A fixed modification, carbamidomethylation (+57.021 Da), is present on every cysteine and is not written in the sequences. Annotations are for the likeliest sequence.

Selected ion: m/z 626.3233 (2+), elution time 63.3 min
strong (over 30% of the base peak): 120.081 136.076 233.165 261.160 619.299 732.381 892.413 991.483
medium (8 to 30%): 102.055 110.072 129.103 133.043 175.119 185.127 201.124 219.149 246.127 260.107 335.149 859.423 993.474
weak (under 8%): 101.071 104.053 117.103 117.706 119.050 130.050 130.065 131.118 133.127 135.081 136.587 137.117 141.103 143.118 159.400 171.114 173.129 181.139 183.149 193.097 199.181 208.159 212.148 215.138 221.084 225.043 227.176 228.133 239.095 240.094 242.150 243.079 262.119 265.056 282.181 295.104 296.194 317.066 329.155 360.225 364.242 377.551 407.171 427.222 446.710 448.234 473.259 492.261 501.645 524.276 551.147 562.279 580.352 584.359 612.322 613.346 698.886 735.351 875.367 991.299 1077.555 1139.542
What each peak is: 175.12 (y1 +R), 335.15 (y2 +C), 448.23 (y3 +I), 562.28 (y4 +N), 619.30 (y5 +G), 732.38 (y6 +L), 892.41 (y7 +C), 446.71 (y7^2+), 991.48 (y8 +V), 261.16 (b2 +LF), 360.23 (b3 +V), 233.17 (a2), 143.12 (internal LG-CO), 171.11 (internal LG), 228.13 (internal NI), 260.11 (internal VC), 120.08 (Imm-F), 133.04 (Imm-C(cam))
Candidates, best first:
* LFVCLGNICR 99%
Elemental formula: C54H90N16O14S2
Intensity explained: 64%
Backbone bonds with an ion: 8 of 9
Source protein: Low molecular weight phosphotyrosine protein phosphatase (ACP1, P24666)
Residues: 10-19
Species: Homo sapiens
Measured neutral mass: 1250.632 Da
Order not shown by the fragments: L1-F2

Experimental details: The analysed material came from Homo sapiens. Conditions of this sample: extract: diGly (K-epsilon-GG) ubiquitin remnant enrichment; method: triplex SILAC (light/medium/heavy), basic reversed-phase fractionation, Q Exactive; silac mix: light DMSO, medium lenalidomide 1 uM, heavy lenalidomide 10 uM; fraction: 1. Fragmented by HCD.